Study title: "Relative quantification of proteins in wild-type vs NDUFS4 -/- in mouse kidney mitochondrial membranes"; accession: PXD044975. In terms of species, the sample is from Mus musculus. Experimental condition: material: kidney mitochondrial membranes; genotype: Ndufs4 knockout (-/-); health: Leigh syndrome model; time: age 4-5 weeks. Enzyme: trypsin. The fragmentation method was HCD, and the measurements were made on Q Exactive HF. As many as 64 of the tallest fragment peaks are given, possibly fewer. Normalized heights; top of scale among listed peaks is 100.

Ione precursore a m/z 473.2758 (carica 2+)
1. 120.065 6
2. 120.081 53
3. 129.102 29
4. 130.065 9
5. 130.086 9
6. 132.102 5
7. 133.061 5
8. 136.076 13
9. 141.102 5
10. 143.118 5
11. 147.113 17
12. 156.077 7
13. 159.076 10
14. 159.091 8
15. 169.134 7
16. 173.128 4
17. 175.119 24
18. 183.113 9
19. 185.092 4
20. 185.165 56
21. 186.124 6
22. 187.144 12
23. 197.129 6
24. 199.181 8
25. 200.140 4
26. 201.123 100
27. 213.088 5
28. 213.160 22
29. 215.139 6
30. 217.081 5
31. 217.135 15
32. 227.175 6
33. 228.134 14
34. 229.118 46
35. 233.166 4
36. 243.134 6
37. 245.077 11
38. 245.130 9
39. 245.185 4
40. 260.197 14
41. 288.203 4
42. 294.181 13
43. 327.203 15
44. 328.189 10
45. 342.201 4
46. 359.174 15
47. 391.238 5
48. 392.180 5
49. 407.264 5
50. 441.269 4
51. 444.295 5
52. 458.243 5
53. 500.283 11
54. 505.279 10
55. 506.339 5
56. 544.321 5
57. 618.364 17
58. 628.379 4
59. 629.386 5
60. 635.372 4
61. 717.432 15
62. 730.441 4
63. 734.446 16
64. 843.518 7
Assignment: DLVINMLK 99%
Modified residues: none
Precursor mass error: +0.6 ppm
Bond coverage: 6 of 7
Termini: one end was not made by the enzyme
Residues whose order the peaks leave open: D1-L2
Labelled peaks:
- 201.123: a2
- 229.118: b2
- 129.102: y1-H2O
- 618.364: y5
- 147.113: y1
- 717.432: y6
- 359.174: INM internal
- 327.203: VIN internal
- 260.197: y2
- 328.189: b3
- 505.279: y4
- 130.086: y1-NH3
- 391.238: y3
- 458.243: VINM internal
- 441.269: b4